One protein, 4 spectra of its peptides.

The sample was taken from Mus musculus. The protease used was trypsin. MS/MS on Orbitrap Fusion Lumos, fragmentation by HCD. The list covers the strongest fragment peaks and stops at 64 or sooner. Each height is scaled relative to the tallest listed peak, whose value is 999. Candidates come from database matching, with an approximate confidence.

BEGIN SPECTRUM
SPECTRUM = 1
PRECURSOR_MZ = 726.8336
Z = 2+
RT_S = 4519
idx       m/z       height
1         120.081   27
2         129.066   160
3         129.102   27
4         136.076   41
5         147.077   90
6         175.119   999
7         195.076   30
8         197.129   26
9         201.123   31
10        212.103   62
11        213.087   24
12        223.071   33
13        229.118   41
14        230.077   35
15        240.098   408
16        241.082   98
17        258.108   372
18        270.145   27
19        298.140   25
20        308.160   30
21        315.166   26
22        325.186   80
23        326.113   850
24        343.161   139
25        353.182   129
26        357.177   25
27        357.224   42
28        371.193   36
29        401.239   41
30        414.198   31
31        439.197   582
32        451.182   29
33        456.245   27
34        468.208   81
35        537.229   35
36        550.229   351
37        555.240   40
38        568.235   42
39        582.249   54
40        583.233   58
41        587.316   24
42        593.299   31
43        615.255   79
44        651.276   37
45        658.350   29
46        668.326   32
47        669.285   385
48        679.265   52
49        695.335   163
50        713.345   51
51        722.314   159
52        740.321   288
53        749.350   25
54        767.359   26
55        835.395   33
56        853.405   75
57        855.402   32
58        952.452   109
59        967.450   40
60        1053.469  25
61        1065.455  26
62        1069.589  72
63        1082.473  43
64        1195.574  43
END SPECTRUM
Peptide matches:
  EQIDNLATELC(triox)R, highly likely
Fragment annotation: 175.12 -> y(1), 326.11 -> y(2), 439.20 -> y(3), 568.24 -> y(4), 669.29 -> y(5), 740.32 -> y(6), 853.41 -> y(7), 967.45 -> y(8), 1082.47 -> y(9), 258.11 -> b(2), 371.19 -> b(3), 713.35 -> b(6), 550.23 -> y(4)-18, 651.28 -> y(5)-18, 722.31 -> y(6)-18, 835.40 -> y(7)-18, 1065.46 -> y(9)-17, 240.10 -> b(2)-18, 241.08 -> b(2)-17, 353.18 -> b(3)-18, 468.21 -> b(4)-18, 582.25 -> b(5)-18, 583.23 -> b(5)-17, 695.34 -> b(6)-18, 767.36 -> b(7)-17, 201.12 -> int. ID-28, 229.12 -> int. ID, 230.08 -> int. DN, 343.16 -> int. IDN, 357.18 -> int. QID, 414.20 -> int. DNLA, 456.25 -> int. IDNL

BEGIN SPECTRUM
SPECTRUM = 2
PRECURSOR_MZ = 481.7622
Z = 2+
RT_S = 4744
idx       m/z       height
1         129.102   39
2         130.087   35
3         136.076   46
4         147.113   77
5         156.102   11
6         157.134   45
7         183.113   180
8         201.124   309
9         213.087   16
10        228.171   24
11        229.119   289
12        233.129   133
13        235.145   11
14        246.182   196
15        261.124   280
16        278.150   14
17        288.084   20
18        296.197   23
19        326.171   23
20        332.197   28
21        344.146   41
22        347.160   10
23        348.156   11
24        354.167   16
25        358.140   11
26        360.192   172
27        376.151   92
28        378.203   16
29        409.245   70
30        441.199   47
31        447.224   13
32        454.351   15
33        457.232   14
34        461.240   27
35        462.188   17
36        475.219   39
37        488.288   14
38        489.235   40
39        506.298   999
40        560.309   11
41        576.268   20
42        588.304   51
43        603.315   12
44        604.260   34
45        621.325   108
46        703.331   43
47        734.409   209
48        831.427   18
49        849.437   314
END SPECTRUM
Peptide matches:
  LDLDPYVK, almost certain
Fragment annotation: 147.11 -> y(1), 246.18 -> y(2), 409.25 -> y(3), 506.30 -> y(4), 621.33 -> y(5), 734.41 -> y(6), 849.44 -> y(7), 229.12 -> b(2), 457.23 -> b(4), 129.10 -> y(1)-18, 130.09 -> y(1)-17, 228.17 -> y(2)-18, 488.29 -> y(4)-18, 603.32 -> y(5)-18, 831.43 -> y(7)-18, 201.12 -> a(2), 213.09 -> int. DP, 233.13 -> int. PY-28, 261.12 -> int. PY, 326.17 -> int. LDP, 344.15 -> int. DLD, 360.19 -> int. PYV, 376.15 -> int. DPY, 441.20 -> int. DLDP, 475.22 -> int. DPYV, 489.24 -> int. LDPY, 136.08 -> imm. Y

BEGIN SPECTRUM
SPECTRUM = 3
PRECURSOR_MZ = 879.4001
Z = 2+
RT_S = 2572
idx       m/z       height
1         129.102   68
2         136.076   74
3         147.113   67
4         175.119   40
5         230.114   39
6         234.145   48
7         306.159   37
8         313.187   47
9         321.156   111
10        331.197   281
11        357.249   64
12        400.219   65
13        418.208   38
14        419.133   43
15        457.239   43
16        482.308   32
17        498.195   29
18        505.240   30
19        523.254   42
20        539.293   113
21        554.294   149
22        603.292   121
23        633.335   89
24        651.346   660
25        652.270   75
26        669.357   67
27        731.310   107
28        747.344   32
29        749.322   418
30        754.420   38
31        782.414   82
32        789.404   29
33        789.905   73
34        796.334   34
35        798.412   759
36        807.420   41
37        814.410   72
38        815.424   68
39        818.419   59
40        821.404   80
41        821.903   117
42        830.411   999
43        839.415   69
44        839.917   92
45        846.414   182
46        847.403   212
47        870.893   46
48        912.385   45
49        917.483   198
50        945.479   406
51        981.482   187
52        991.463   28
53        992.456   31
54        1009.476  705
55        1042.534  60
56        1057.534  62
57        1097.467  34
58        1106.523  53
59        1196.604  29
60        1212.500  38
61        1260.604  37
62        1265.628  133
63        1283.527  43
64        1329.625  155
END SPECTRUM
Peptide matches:
  RAM(ox)LDSGVYPPGS(ph)PSK, almost certain
Fragment annotation: 147.11 -> y(1), 234.15 -> y(2), 331.20 -> y(3), 498.20 -> y(4), 652.27 -> y(6), 749.32 -> y(7), 912.39 -> y(8), 603.29 -> b(5), 747.34 -> b(7), 846.41 -> b(8), 1009.48 -> b(9), 505.24 -> b(9)(2+), 1106.52 -> b(10), 1260.60 -> b(12), 129.10 -> y(1)-18, 313.19 -> y(3)-18, 400.22 -> y(4)-98, 457.24 -> y(5)-98, 554.29 -> y(6)-98, 651.35 -> y(7)-98, 731.31 -> y(7)-18, 814.41 -> y(8)-98, 1057.53 -> y(11)-98, 539.29 -> b(5)-64, 782.41 -> b(8)-64, 945.48 -> b(9)-64, 991.46 -> b(9)-18, 992.46 -> b(9)-17, 1042.53 -> b(10)-64, 1196.60 -> b(12)-64, 1329.63 -> b(13)-98, 818.42 -> a(8), 981.48 -> a(9), 830.41 -> p-98(2+), 847.40 -> p-64(2+), 870.89 -> p-17(2+), 419.13 -> int. PPGS(ph), 136.08 -> imm. Y

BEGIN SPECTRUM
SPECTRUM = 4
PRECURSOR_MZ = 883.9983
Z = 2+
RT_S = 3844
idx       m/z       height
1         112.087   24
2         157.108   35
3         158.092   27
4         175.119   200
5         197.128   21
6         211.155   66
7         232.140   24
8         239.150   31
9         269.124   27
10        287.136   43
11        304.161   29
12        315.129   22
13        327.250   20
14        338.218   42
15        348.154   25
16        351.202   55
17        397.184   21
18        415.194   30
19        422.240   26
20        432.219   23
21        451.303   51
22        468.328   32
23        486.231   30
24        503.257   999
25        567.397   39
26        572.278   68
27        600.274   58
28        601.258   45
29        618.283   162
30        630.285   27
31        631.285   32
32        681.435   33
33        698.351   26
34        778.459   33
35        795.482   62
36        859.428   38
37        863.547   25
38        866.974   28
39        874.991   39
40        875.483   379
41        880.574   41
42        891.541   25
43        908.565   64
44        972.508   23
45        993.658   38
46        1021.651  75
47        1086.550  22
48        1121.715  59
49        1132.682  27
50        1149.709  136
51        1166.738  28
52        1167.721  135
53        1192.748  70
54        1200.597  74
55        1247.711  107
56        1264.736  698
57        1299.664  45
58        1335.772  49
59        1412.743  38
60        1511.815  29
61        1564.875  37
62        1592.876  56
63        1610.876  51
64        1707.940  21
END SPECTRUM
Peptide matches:
  RVVLVNNILQN(deam)AQER, almost certain
Fragment annotation: 175.12 -> y(1), 304.16 -> y(2), 432.22 -> y(3), 503.26 -> y(4), 618.28 -> y(5), 859.43 -> y(7), 972.51 -> y(8), 1086.55 -> y(9), 1200.60 -> y(10), 1299.66 -> y(11), 1412.74 -> y(12), 1511.82 -> y(13), 1610.88 -> y(14), 468.33 -> b(4), 567.40 -> b(5), 681.44 -> b(6), 795.48 -> b(7), 908.57 -> b(8), 1021.65 -> b(9), 1149.71 -> b(10), 1264.74 -> b(11), 1335.77 -> b(12), 1592.88 -> b(14), 157.11 -> y(1)-18, 158.09 -> y(1)-17, 287.14 -> y(2)-17, 415.19 -> y(3)-17, 486.23 -> y(4)-17, 600.27 -> y(5)-18, 601.26 -> y(5)-17, 239.15 -> b(2)-17, 338.22 -> b(3)-17, 451.30 -> b(4)-17, 778.46 -> b(7)-17, 891.54 -> b(8)-17, 1132.68 -> b(10)-17, 1247.71 -> b(11)-17, 327.25 -> a(3), 880.57 -> a(8), 993.66 -> a(9), 1121.72 -> a(10), 1564.88 -> a(14), 874.99 -> p-18(2+), 875.48 -> p-17(2+), 315.13 -> int. QN(deam)A, 112.09 -> imm. R-17

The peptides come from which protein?
SNARE-associated protein Snapin (Snapin, Q9Z266).

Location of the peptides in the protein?
EQIDNLATELCR (56-67), LDLDPYVK (76-83), RVVLVNNILQNAQER (91-105), RAMLDSGVYPPGSPSK (121-136).

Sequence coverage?
51 of its 136 residues (38%).